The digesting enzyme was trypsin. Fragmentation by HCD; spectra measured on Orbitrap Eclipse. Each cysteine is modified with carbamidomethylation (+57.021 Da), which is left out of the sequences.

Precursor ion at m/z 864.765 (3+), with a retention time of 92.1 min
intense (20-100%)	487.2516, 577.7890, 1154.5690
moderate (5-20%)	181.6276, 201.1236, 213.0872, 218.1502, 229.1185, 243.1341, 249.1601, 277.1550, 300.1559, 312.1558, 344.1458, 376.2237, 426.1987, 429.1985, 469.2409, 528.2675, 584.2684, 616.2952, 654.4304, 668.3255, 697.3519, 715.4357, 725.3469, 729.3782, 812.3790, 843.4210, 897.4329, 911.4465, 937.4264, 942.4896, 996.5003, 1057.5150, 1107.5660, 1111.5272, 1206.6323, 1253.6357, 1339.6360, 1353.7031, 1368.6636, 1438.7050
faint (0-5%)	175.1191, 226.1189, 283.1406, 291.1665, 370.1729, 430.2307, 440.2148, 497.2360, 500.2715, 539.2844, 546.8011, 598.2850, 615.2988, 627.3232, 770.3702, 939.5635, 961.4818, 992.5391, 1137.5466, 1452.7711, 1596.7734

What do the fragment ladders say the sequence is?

The neutral mass calculated from the precursor m/z 864.765 and charge 3+ is 2591.273 Da.

y series from the C-terminal end, starting value H2O + H+ (19.018):
y2 218.1502: +199.1324 = a gap that could be A + K
y4 430.2307: +212.0805 = a gap that could be D + P
y5 487.2516: +57.0209 = G
y6 616.2952: +129.0436 = E
y7 729.3782: +113.0830 = L/I
y8 843.4210: +114.0428 = N
y9 942.4896: +99.0686 = V
y10 1057.5150: +115.0254 = D
y11 1154.5690: +97.0540 = P
y12 1253.6357: +99.0667 = V
y13 1368.6636: +115.0279 = D
y15 1596.7734: +228.1098 = a gap that could be D + L/I, or E + V, or M + P
What is left from the last y ion to MH+: 995.51 = a gap, left open

Reading from the N-terminal end, the b series starts at a proton (1.007):
b? 300.1559: +299.1486 = a gap that could be L/I + W
b? 429.1985: +129.0426 = E
b? 528.2675: +99.0690 = V
b? 615.2988: +87.0313 = S
b? 897.4329: +282.1341 = a gap, left open
b? 996.5003: +99.0674 = V
b? 1111.5272: +115.0269 = D
b? 1339.6360: +228.1088 = a gap that could be D + L/I, or E + V, or M + P
b? 1438.7050: +99.0690 = V

Given the precursor mass, the b ion at 1111.5272 and the y ion at 1368.6636 break bonds that are 113.10 apart: L/I

What the steps support is <299.1486>EVS<282.1341>VDLDVPDVNLEG<212.0805><199.1324>; they leave the rest open. Mass does not tell L from I, so L stands for either.

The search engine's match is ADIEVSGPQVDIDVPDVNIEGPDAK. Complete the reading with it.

The gap of 299.1486 is ADI, calculated 299.148.
The gap of 282.1341 is GPQ, calculated 282.133.
The gap of 212.0805 is PD, calculated 212.080.
The gap of 199.1324 is AK, calculated 199.132.
The peptide's calculated mass is 2591.260 Da.

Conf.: secure
Marked peaks:
* 201.12 = y(2)-NH3+
* 213.09 = int. PD
* 218.15 = y(2)+
* 226.12 = int. PQ
* 229.12 = int. DI
* 243.13 = int. IE
* 283.14 = int. GPQ
* 300.16 = b(3)+
* 312.16 = int. DVP
* 344.15 = int. DID
* 370.17 = int. SGPQ
* 426.20 = int. PDVN
* 429.20 = b(4)+
* 430.23 = y(4)+
* 440.21 = int. PQVD
* 469.24 = y(5)-H2O+
* 487.25 = y(5)+
* 500.27 = a(5)+
* 528.27 = b(5)+
* 539.28 = int. PDVNI
* 577.79 = y(11)++
* 598.29 = y(6)-H2O+
* 615.30 = b(6)+
* 616.30 = y(6)+
* 627.32 = y(12)++
* 668.33 = int. PQVDID
* 729.38 = y(7)+
* 843.42 = y(8)+
* 897.43 = b(9)+
* 942.49 = y(9)+
* 996.50 = b(10)+
* 1057.52 = y(10)+
* 1111.53 = b(11)+
* 1137.55 = y(11)-NH3+
* 1154.57 = y(11)+
* 1253.64 = y(12)+
* 1339.64 = b(13)+
* 1368.66 = y(13)+
* 1438.71 = b(14)+
* 1596.77 = y(15)+
Apparently also in the isolation window: YIVFVDNYPLTISGK (2+, m/z 864.97): b(2)+ 277.16, y(3)+ 291.17, b(3)+ 376.22, y(7)+ 715.44, y(9)+ 992.54, y(10)+ 1107.57, y(11)+ 1206.63, y(12)+ 1353.70, y(13)+ 1452.77